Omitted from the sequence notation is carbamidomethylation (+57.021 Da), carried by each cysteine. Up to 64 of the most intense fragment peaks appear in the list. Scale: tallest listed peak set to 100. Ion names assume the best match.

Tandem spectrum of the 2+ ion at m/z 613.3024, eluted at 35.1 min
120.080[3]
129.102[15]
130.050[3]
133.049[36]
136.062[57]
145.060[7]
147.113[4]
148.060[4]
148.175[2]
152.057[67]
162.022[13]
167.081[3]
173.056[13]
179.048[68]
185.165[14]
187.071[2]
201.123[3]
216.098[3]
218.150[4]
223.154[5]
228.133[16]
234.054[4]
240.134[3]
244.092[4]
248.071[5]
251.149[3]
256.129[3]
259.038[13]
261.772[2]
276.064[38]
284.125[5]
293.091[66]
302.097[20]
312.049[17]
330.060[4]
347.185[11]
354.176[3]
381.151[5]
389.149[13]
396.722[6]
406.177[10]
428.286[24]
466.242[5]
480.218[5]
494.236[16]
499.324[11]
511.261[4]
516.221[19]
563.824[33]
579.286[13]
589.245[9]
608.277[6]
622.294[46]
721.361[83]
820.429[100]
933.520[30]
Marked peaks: 179.048 is y(1), 293.091 is y(2), 406.177 is y(3), 494.236 is b(4), 622.294 is b(5), 721.361 is b(6), 820.429 is b(7), 933.520 is b(8), 276.064 is y(2)-17, 389.149 is y(3)-17, 466.242 is a(4), 216.098 is int(QD-28), 228.133 is int(QV), 244.092 is int(QD), 381.151 is int(QDH), 480.218 is int(DHQV)
Peptide candidates:
1. IQDHQVVINC: 0.99
Theoretical neutral mass: 1224.5921 Da
Precursor error: -1.5 ppm
Share of listed intensity explained: 52%
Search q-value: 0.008
From protein: Protein enabled homolog (ENAH, Q8N8S7)
Taxon: Homo sapiens
Peptide ends: one end was not made by the enzyme
Order taken from the database: I1-H4

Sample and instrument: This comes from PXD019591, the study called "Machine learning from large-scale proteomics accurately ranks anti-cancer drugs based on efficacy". Organism: Homo sapiens. Experimental condition: material: cancer cell line. The protein sample was treated with trypsin for digestion. Mass spectrometer used: Q Exactive Plus.